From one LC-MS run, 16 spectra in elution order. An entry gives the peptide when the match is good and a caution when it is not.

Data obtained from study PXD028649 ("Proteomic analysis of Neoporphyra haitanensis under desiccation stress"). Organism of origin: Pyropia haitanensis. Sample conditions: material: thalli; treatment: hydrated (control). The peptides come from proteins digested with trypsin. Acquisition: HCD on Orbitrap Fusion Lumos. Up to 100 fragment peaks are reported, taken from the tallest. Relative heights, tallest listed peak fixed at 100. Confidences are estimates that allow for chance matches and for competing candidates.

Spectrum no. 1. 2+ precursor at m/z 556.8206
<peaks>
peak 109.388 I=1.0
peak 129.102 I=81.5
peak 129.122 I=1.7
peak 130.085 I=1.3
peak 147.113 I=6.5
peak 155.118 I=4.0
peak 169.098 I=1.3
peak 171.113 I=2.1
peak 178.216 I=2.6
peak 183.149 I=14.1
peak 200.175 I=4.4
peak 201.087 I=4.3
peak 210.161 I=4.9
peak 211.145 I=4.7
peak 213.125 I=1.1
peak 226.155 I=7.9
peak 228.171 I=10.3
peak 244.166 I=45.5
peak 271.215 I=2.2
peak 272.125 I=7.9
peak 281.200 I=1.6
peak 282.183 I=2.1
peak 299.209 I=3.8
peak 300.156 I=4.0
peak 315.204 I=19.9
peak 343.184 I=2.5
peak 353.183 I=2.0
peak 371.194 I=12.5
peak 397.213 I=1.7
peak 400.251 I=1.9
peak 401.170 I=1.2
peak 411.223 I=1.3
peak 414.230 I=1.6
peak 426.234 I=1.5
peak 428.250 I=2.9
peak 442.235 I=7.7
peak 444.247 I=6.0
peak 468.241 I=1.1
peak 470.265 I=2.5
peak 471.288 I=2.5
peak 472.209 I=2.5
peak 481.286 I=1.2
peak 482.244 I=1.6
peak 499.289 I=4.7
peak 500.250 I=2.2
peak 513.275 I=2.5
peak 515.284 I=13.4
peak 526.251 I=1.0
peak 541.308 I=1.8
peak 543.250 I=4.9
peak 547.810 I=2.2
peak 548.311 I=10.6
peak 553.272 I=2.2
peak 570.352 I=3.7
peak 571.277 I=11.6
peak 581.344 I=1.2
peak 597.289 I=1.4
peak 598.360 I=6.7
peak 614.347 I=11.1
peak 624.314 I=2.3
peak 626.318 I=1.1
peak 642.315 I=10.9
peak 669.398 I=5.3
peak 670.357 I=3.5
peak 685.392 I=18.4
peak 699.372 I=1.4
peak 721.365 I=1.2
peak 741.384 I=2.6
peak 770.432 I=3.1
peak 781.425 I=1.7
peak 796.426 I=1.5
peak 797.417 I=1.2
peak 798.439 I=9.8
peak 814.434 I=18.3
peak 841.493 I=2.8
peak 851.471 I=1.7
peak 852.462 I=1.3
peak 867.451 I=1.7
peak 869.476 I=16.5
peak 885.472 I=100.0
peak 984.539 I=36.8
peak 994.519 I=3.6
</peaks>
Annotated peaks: y1 = 147.113; y2 = 244.166; y3 = 315.204; y8 = 885.472; y9 = 984.539; b2 = 228.171; b7 = 798.439; b8 = 869.476; y1-H2O = 129.102; y1-NH3 = 130.085; y2-H2O = 226.155; y6-H2O = 626.318; b2-H2O = 210.161; b2-NH3 = 211.145; b8-H2O = 851.471; b8-H2O++ = 426.234; a2 = 200.175; precursor-H2O++ = 547.810; precursor-NH3++ = 548.311; internal AP = 169.098; internal DVDA = 401.170
ID: KVQLDVDAPK
Probability: 99%
Could also be: none in contention
Mods: none
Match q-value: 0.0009
Precursor neutral mass: 1111.627 Da

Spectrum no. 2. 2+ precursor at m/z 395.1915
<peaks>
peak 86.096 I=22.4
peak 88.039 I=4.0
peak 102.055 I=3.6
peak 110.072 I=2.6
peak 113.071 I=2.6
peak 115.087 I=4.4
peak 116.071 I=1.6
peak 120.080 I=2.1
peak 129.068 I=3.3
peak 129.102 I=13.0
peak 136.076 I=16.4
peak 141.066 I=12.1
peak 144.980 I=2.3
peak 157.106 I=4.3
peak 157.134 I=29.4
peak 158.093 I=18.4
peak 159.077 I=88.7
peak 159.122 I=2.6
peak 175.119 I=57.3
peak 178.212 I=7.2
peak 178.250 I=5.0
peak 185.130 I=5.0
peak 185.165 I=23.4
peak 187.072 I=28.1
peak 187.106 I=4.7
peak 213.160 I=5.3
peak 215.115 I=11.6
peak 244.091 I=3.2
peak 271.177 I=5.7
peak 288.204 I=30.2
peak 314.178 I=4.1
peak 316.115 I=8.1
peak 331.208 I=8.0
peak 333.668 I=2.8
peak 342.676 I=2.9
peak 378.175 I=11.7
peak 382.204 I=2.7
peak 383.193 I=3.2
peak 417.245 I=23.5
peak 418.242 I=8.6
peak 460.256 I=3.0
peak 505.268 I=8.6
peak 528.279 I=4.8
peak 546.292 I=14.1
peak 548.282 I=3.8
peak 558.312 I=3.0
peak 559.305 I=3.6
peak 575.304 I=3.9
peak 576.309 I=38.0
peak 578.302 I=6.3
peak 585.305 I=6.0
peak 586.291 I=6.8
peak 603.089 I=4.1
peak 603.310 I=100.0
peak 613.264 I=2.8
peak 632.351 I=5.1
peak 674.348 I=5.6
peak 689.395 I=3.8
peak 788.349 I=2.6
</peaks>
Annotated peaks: y1 = 175.119; y2 = 288.204; y3 = 417.245; y4 = 546.292; y5 = 603.310; y6 = 674.348; b2 = 187.072; b3 = 244.091; y1-NH3 = 158.093; y2-NH3 = 271.177; y4-H2O = 528.279; y5-H2O = 585.305; a1 = 88.039; a2 = 159.077; internal AG = 129.068; internal GEE = 316.115; Imm-L/I = 86.096; Imm-E = 102.055
ID: DAGEELR
Probability: 99%
Could also be: none in contention
Mods: none
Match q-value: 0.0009
Precursor neutral mass: 788.368 Da

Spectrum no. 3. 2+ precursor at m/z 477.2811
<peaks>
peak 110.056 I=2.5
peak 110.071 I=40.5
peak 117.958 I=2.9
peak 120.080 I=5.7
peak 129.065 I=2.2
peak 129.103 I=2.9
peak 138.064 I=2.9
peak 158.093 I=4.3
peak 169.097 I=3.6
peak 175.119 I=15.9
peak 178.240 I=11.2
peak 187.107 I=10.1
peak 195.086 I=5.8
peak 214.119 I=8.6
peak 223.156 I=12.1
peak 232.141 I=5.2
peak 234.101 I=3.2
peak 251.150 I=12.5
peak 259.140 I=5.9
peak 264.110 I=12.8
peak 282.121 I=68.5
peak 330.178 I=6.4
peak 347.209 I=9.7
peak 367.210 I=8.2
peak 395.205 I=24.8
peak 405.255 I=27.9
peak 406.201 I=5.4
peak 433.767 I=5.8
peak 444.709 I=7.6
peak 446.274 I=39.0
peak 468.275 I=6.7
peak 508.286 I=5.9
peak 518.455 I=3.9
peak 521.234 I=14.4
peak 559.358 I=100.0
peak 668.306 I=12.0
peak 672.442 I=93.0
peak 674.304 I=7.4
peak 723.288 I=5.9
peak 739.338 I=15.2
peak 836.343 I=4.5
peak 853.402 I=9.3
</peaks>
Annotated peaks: y1 = 175.119; y3 = 347.209; y4 = 446.274; y5 = 559.358; y6 = 672.442; y7++ = 405.255; y8++ = 433.767; b3 = 282.121; b4 = 395.205; b5 = 508.286; y1-NH3 = 158.093; y2-NH3 = 259.140; y3-NH3 = 330.178; b3-H2O = 264.110; a4 = 367.210; precursor-H2O++ = 468.275; internal GH = 195.086; internal HL-CO = 223.156; internal HL = 251.150; Imm-H = 110.071
ID: SGHLIVATR
Probability: 99%
Could also be: none in contention
Mods: none
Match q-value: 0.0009
Precursor neutral mass: 952.548 Da

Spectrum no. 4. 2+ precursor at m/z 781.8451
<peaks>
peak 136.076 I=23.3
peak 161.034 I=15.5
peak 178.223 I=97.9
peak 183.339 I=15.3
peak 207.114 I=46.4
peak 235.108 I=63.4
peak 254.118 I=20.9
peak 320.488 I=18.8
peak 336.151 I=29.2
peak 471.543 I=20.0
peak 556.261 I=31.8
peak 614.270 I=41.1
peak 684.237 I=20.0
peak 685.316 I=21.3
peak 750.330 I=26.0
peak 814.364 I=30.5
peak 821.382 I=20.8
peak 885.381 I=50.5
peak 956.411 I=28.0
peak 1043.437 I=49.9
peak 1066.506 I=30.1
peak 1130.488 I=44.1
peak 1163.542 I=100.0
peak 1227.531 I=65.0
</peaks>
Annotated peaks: y4 = 556.261; y7 = 885.381; y8 = 956.411; y9 = 1043.437; y10 = 1130.488; y11 = 1227.531; y11++ = 614.270; b2 = 235.108; b3 = 336.151; y7-CH4SO = 821.382; a2 = 207.114; Imm-Y = 136.076
ID: YATPSSAAEEYM[Oxidation]AR
Probability: 99%
Could also be: none in contention
Mods: oxidation on M12
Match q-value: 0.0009
Precursor neutral mass: 1561.676 Da

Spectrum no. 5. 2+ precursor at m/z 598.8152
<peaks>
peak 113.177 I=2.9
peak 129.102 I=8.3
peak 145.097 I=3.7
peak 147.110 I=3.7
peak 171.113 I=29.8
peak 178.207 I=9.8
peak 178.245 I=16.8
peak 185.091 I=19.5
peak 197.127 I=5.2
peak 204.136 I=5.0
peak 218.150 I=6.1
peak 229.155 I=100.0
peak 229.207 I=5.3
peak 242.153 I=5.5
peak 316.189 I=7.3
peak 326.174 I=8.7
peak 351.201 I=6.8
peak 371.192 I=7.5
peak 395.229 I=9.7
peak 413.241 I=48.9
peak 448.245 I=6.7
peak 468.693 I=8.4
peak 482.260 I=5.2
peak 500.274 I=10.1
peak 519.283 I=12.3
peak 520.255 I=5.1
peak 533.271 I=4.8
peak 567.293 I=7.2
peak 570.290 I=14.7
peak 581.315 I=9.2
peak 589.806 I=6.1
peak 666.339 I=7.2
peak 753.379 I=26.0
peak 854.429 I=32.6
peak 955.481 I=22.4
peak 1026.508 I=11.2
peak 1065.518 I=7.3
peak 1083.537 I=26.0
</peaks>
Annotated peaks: y1 = 147.110; y2 = 218.150; y4 = 448.245; y5 = 519.283; y6 = 666.339; y7 = 753.379; y8 = 854.429; y9 = 955.481; y10 = 1026.508; y11 = 1083.537; b2 = 171.113; b3 = 242.153; y1-H2O = 129.102; y11-H2O = 1065.518; y11-H2O++ = 533.271; precursor-H2O++ = 589.806
ID: LGATTSFATEAK
Probability: 99%
Could also be: none in contention
Mods: none
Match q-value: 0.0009
Precursor neutral mass: 1195.616 Da

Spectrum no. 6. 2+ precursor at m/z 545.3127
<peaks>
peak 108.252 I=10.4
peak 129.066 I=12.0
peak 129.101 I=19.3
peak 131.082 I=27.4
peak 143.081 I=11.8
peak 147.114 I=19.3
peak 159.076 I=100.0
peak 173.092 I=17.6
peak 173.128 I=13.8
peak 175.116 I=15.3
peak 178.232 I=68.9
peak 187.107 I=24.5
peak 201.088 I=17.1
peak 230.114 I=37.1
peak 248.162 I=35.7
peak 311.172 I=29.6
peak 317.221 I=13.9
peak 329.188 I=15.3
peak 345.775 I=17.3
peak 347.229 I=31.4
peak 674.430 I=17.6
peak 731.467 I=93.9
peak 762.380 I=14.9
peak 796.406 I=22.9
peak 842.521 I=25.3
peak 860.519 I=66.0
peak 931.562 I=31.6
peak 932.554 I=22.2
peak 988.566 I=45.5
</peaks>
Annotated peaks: y1 = 147.114; y2 = 248.162; y3 = 347.229; y7 = 731.467; y8 = 860.519; y9 = 931.562; y10 = 988.566; b2 = 159.076; b3 = 230.114; y1-H2O = 129.101; a2 = 131.082; internal GA = 129.066; internal AE-CO = 173.092; internal AE = 201.088
ID: TGAEGTLLVTK
Probability: 99%
Could also be: none in contention
Mods: none
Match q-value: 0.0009
Precursor neutral mass: 1088.611 Da

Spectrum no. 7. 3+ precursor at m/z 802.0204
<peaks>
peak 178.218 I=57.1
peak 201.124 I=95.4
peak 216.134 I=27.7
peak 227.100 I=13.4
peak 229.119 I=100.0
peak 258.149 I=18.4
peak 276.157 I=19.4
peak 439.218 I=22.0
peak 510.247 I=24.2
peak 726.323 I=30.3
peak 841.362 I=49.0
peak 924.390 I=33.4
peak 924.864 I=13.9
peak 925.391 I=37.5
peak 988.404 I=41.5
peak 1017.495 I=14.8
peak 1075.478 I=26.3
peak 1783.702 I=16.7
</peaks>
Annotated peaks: y2 = 276.157; y3 = 439.218; y4 = 510.247; y6 = 726.323; y7 = 841.362; y8 = 988.404; b2 = 229.119; y2-H2O = 258.149; a2 = 201.124; internal SK = 216.134
ID: VELSKPEEM[Oxidation]DELM[Oxidation]DSEAYEK
Probability: 90%
Could also be: none in contention
Mods: oxidation on M9 and oxidation on M13
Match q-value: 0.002
Precursor neutral mass: 2403.039 Da

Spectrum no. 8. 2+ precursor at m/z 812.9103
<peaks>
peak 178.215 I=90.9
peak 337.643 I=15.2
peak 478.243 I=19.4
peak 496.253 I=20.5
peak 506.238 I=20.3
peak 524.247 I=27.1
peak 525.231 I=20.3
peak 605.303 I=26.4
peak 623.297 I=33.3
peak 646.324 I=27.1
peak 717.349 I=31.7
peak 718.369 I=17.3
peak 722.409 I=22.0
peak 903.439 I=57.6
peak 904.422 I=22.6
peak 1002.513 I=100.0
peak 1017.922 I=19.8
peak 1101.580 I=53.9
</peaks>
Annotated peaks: y6 = 646.324; y7 = 717.349; y8 = 903.439; y9 = 1002.513; y10 = 1101.580; b5 = 524.247; b5-H2O = 506.238; b6-H2O = 605.303; a5 = 496.253
ID: EGVTHVVWAPSTGER
Probability: 90%
Could also be: none in contention
Mods: none
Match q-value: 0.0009
Precursor neutral mass: 1623.806 Da

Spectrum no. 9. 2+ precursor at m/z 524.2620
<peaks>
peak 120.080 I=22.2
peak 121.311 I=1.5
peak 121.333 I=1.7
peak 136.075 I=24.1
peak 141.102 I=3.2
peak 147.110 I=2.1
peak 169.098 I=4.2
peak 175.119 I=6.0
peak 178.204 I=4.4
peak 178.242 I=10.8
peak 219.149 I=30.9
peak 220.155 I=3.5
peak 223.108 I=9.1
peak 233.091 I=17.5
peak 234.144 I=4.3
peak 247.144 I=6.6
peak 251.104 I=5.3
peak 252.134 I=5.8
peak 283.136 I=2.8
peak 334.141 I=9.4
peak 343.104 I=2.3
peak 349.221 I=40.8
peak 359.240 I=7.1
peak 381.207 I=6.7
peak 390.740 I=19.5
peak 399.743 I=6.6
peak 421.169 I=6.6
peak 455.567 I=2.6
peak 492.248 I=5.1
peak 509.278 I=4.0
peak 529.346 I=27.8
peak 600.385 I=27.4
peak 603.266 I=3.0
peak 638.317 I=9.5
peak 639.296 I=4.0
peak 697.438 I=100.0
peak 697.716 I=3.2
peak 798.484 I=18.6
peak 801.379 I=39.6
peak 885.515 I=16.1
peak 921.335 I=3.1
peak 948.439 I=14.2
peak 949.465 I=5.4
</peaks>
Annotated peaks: y1 = 147.110; y2 = 234.144; y3 = 381.207; y4 = 509.278; y5 = 638.317; y6 = 801.379; y7 = 948.439; b2 = 247.144; y4-NH3 = 492.248; a2 = 219.149; internal YEQ = 421.169; Imm-F = 120.080; Imm-Y = 136.075
ID: VFYEQFSK
Probability: 99%
Could also be: none in contention
Mods: none
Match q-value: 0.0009
Precursor neutral mass: 1046.509 Da

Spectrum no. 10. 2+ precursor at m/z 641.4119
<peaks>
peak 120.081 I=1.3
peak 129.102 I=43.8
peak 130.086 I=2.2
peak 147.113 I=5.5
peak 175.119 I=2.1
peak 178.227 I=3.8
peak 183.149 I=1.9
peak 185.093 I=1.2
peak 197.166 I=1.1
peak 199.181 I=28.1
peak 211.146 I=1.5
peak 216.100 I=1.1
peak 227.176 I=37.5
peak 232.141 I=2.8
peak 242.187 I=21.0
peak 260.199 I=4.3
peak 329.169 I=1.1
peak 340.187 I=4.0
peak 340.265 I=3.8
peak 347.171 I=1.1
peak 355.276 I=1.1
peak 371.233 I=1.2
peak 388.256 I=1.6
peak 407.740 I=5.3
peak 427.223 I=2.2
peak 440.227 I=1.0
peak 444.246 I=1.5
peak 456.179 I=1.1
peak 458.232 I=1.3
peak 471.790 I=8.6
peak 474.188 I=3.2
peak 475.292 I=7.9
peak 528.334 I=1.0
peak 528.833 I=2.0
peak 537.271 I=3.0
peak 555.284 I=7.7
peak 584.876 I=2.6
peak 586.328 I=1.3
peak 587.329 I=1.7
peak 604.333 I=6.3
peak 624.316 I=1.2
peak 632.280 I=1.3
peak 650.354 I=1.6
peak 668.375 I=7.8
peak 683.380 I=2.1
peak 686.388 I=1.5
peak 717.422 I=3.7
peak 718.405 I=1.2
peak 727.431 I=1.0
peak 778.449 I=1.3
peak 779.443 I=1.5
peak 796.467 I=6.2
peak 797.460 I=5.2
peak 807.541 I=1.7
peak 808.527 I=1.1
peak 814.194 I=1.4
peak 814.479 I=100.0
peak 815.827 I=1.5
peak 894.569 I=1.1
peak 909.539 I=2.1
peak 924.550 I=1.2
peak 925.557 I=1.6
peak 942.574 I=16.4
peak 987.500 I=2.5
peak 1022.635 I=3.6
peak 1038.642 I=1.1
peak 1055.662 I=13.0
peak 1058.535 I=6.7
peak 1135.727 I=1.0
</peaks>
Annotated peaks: y1 = 147.113; y2 = 260.199; y3 = 388.256; y4 = 475.292; y5 = 604.333; y6 = 717.422; y7 = 814.479; y7++ = 407.740; y8 = 942.574; y8++ = 471.790; y9 = 1055.662; y9++ = 528.334; y10++ = 584.876; b2 = 227.176; b3 = 340.265; b7 = 807.541; b8 = 894.569; b9 = 1022.635; b10 = 1135.727; y1-H2O = 129.102; y1-NH3 = 130.086; y2-H2O = 242.187; y3-NH3 = 371.233; y5-H2O = 586.328; y7-H2O = 796.467; y7-NH3 = 797.460; y8-H2O = 924.550; y8-NH3 = 925.557; y9-NH3 = 1038.642; a2 = 199.181; internal PI-CO = 183.149; internal PI = 211.146; internal SQ = 216.100; internal PIE = 340.187; internal ILK = 355.276; internal PIES = 427.223; internal IESQ = 458.232; internal PIESQ = 555.284
ID: LILKPIESQLK
Probability: 50%
Could also be: LLLKPIESQLK [50%]
Mass alone cannot separate the I and L versions.
Precursor neutral mass: 1280.809 Da

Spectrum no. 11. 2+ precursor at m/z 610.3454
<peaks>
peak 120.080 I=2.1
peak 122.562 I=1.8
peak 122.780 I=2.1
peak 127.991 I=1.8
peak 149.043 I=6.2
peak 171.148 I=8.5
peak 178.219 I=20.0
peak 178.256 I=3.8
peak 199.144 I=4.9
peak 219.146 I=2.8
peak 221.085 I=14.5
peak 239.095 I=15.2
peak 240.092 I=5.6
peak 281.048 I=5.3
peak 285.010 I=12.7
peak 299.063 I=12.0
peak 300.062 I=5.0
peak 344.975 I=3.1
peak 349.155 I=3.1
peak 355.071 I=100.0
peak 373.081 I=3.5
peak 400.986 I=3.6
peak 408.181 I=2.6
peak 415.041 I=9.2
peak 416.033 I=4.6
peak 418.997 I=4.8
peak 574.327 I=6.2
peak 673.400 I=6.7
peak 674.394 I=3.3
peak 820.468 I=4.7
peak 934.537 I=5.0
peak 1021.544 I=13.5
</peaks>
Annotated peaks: y5 = 574.327; y6 = 673.400; y7 = 820.468; y9 = 1021.544; b2 = 199.144; a2 = 171.148; Imm-F = 120.080
ID: VVSNFVSQALR
Probability: 90%
Could also be: none in contention
Mods: none
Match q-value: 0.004
Precursor neutral mass: 1218.676 Da

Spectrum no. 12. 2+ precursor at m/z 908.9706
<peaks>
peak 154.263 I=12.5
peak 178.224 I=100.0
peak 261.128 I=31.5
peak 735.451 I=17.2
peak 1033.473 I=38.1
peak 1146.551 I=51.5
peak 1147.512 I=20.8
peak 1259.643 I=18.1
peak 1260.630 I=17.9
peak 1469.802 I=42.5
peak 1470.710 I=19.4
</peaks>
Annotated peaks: y9 = 1033.473; y10 = 1146.551; y11 = 1259.643; b2 = 261.128
ID: M[Oxidation]LSPLILGDEHYAVSR
Probability: 90%
Could also be: none in contention
Mods: oxidation on M1
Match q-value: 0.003
Precursor neutral mass: 1815.927 Da

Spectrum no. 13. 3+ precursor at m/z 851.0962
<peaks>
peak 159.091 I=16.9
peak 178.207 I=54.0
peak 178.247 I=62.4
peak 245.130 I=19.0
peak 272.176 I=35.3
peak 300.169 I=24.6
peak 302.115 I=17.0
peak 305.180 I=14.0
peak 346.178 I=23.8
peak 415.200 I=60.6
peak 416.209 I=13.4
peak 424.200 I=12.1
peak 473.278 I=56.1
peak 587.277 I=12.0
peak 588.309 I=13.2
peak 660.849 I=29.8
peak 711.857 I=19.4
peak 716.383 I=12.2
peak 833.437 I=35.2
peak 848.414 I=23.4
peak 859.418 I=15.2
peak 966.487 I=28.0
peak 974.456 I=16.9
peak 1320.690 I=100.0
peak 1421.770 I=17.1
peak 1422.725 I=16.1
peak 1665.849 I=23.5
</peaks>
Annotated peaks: y3 = 305.180; y5 = 473.278; y6 = 588.309; y7 = 716.383; y9 = 966.487; y13 = 1320.690; y13++ = 660.849; y16 = 1665.849; y16++ = 833.437; b2 = 300.169; b3 = 415.200; a2 = 272.176; internal PF = 245.130; internal WD = 302.115; internal TPF = 346.178; Imm-W = 159.091
ID: IWDIEQTPFTPGSISYKDPASAK
Probability: 90%
Could also be: none in contention
Mods: none
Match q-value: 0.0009
Precursor neutral mass: 2550.267 Da

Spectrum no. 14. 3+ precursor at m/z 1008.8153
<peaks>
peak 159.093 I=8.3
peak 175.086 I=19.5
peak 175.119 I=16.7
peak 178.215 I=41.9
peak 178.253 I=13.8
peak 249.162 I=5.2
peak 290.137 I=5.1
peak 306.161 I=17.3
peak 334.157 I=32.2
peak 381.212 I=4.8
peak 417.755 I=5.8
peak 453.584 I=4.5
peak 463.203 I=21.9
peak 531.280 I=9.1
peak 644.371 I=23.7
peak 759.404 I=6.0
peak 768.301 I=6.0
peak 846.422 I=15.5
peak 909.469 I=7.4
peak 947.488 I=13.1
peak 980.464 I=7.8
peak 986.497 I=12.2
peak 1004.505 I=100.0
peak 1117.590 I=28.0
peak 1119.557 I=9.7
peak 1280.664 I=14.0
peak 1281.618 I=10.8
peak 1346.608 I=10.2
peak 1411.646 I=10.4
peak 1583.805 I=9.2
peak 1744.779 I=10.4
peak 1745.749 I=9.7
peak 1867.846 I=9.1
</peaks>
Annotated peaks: y1 = 175.119; y4 = 531.280; y5 = 644.371; y6 = 759.404; y7 = 846.422; y8 = 947.488; y9 = 1004.505; y10 = 1117.590; y11 = 1280.664; y24++ = 1281.618; b2 = 334.157; b3 = 463.203; b16 = 1744.779; y9-H2O = 986.497; a2 = 306.161; Imm-W = 159.093
ID: FWEVISEEHGIDSSGAYIGTSDLQLDR
Probability: 90%
Could also be: none in contention
Mods: none
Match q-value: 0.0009
Precursor neutral mass: 3023.424 Da

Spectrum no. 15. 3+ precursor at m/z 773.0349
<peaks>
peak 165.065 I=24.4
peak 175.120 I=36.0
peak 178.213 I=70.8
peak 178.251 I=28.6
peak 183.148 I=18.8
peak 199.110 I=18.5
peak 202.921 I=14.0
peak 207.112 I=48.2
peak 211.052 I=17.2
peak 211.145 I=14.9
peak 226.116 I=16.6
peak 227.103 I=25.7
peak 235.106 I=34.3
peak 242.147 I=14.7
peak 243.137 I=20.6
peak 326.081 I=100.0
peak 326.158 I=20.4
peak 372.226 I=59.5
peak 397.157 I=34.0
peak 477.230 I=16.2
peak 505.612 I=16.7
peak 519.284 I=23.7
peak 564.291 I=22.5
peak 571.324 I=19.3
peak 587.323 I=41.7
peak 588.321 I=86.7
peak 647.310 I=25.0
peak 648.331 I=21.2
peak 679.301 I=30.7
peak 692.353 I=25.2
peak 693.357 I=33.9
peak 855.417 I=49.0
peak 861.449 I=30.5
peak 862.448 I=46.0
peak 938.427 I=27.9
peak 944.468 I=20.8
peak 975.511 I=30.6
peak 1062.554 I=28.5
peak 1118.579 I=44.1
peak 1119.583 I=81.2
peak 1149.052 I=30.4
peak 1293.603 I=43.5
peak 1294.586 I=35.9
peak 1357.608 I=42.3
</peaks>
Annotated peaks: y1 = 175.120; y4 = 564.291; y5 = 692.353; y6 = 855.417; y10 = 1357.608; y10++ = 679.301; b2 = 235.106; b4 = 477.230; a2 = 207.112
ID: SFLELQLEPEEM[Oxidation]YQNFQR
Probability: 90%
Could also be: none in contention
Mods: oxidation on M12
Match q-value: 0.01
Precursor neutral mass: 2316.083 Da

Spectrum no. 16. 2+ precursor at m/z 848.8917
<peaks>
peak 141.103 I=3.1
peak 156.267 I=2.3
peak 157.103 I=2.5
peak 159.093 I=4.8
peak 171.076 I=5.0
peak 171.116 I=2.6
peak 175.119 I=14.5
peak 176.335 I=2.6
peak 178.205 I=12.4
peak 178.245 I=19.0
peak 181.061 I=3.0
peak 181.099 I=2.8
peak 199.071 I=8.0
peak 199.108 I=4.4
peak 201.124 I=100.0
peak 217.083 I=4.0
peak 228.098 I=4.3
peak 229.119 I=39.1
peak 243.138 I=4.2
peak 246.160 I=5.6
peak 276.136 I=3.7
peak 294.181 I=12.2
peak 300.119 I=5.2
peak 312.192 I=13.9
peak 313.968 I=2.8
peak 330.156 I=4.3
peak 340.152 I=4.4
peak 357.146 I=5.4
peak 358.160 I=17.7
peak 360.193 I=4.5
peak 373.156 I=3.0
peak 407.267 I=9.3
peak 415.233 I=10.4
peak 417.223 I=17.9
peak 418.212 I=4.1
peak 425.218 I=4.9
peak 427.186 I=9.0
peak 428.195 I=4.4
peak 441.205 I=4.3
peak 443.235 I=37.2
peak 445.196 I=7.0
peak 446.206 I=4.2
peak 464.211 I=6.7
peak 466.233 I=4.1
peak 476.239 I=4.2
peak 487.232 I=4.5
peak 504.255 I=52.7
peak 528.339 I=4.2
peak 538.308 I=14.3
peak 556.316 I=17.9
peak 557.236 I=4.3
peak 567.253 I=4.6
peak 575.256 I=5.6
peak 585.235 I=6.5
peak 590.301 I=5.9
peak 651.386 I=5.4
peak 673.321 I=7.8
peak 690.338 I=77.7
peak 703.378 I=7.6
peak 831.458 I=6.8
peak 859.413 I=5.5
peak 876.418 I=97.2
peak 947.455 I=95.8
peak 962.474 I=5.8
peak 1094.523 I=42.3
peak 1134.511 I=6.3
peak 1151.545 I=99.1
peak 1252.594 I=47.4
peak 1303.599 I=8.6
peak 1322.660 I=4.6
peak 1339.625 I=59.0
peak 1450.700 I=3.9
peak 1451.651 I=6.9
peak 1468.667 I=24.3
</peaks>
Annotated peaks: y1 = 175.119; y2 = 246.160; y4 = 417.223; y5 = 504.255; y6 = 690.338; y7 = 876.418; y8 = 947.455; y9 = 1094.523; y10 = 1151.545; y11 = 1252.594; y12 = 1339.625; y13 = 1468.667; b2 = 229.119; b3 = 358.160; b4 = 445.196; y5-NH3 = 487.232; y10-NH3 = 1134.511; b3-H2O = 340.152; b4-H2O = 427.186; a2 = 201.124; internal ES-H2O = 199.071; internal ES = 217.083; internal GFA = 276.136; Imm-W = 159.093
ID: DIESTGFAWWSGNAR
Probability: 99%
Could also be: none in contention
Mods: none
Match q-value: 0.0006
Precursor neutral mass: 1695.769 Da